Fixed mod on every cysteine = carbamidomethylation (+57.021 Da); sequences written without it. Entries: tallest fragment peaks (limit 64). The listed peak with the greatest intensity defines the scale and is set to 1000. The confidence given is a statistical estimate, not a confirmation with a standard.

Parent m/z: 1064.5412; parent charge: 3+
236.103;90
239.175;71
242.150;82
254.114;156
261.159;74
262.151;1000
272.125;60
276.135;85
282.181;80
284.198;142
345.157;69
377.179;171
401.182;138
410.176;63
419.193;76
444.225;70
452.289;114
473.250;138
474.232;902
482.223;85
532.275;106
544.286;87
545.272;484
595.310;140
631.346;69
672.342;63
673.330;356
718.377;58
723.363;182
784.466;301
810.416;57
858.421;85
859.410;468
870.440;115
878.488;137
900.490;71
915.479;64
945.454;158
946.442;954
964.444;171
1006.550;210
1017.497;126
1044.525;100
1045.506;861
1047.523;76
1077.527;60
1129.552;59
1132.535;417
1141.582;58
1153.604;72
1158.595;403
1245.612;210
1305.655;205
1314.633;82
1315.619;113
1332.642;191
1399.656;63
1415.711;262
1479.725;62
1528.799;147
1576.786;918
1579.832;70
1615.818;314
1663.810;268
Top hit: IAVPAPTDIQFFDISPSSFIVSWQAPN[Deamidated]SR (99%)
Elemental formula: C148H219N35O44
Calculated monoisotopic mass: 3190.5975 Da
Mass error: +1.3 ppm
Intensity explained: 72%
Bond coverage: 19 of 28
Protein match: Fibronectin (fn1b, A2CEW3)
Organism: Danio rerio
Precursor neutral mass: 3190.602 Da
Order not shown by the fragments: I1-V3, P4-A5, P6-I9, F12-D13, S28-R29
Annotation: 262.151 -> y2+ +SR, 377.179 -> y3+ +N[Deamidated], 474.232 -> y4+ +P, 545.272 -> y5+ +A, 673.330 -> y6+ +Q, 859.410 -> y7+ +W, 946.442 -> y8+ +S, 1045.506 -> y9+ +V, 1158.595 -> y10+ +I, 1305.655 -> y11+ +F, 1479.725 -> y13+ +SS, 1576.786 -> y14+ +P, 1663.810 -> y15+ +S, 284.198 -> b3+ +IAV, 452.289 -> b5+ +PA, 878.488 -> b9+, 1006.550 -> b10+ +Q, 1153.604 -> b11+ +F, 1415.711 -> b13+ +FD, 1528.799 -> b14+ +I, 1615.818 -> b15+ +S, 1141.582 -> y10-NH3+, 242.150 -> int IQ, 254.114 -> int SPS-H2O, 261.159 -> int FI, 272.125 -> int SPS, 276.135 -> int QF, 419.193 -> int PSSF, 482.223 -> int PAPTD, 532.275 -> int PSSFI, 595.310 -> int PAPTDI, 631.346 -> int PSSFIV

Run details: Sampled organism(s): Danio rerio. Conditions of this sample: material: regenerating mandible tissue. Proteolytic enzyme: trypsin. MS used: Q Exactive HF. Fragment peaks have been charge-reduced to 1+ wherever their charge could be determined.